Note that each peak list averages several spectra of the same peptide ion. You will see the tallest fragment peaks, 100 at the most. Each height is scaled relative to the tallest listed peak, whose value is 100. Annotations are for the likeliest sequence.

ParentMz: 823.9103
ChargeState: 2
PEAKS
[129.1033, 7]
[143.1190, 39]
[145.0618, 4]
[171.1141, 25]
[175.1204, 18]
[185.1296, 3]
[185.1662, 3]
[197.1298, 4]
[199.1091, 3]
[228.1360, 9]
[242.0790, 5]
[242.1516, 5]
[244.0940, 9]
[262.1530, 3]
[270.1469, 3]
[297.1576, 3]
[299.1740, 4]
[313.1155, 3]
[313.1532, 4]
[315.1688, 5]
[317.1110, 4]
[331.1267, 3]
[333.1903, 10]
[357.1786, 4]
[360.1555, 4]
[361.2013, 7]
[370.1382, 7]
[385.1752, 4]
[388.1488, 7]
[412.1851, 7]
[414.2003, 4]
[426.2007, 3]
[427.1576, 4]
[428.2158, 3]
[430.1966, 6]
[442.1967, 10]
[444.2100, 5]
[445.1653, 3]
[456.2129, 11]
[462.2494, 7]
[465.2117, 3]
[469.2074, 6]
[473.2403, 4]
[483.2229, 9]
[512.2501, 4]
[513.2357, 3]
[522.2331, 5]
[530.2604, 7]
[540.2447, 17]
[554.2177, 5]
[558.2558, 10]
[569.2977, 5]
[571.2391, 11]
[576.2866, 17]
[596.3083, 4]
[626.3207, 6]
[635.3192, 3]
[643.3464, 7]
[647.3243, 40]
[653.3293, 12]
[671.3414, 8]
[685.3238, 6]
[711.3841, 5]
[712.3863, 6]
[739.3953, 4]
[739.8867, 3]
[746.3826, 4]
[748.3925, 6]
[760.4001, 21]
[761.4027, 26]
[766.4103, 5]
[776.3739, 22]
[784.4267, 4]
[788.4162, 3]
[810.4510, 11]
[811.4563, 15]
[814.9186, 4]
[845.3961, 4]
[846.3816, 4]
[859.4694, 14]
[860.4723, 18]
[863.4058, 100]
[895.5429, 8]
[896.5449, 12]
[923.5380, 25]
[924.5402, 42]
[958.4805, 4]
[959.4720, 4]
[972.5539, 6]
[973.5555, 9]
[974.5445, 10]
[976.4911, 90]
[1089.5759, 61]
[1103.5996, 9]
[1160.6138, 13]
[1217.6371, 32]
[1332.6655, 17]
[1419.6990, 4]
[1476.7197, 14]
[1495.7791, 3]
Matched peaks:
143.1190: a2
145.0618: internal GS
171.1141: b2
175.1204: y1
185.1296: internal AL
228.1360: b3
242.1516: internal GAL
244.0940: internal DGA
297.1576: b4-H2O
315.1688: b4
317.1110: internal GSDG
331.1267: internal SDGA
357.1786: internal DGAL
361.2013: y2
412.1851: b5-H2O
430.1966: b5
462.2494: y3
469.2074: b6-H2O
530.2604: a7
540.2447: b7-H2O
558.2558: b7
643.3464: a8
647.3243: y5
653.3293: b8-H2O
671.3414: b8
766.4103: b9-H2O
776.3739: y6
784.4267: b9
814.9186: prec-H2O++
845.3961: y7-H2O
846.3816: y7-NH3
863.4058: y7
958.4805: y8-H2O
959.4720: y8-NH3
976.4911: y8
1089.5759: y9
1160.6138: y10
1217.6371: y11
1332.6655: y12
1419.6990: y13
1476.7197: y14
Putative IDs:
1) GIGSDGALLSEANTWR: 99%
PTMs: none
Molecular formula: C70H111N21O25

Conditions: Sample origin: Escherichia coli. Precursor fragmentation: HCD.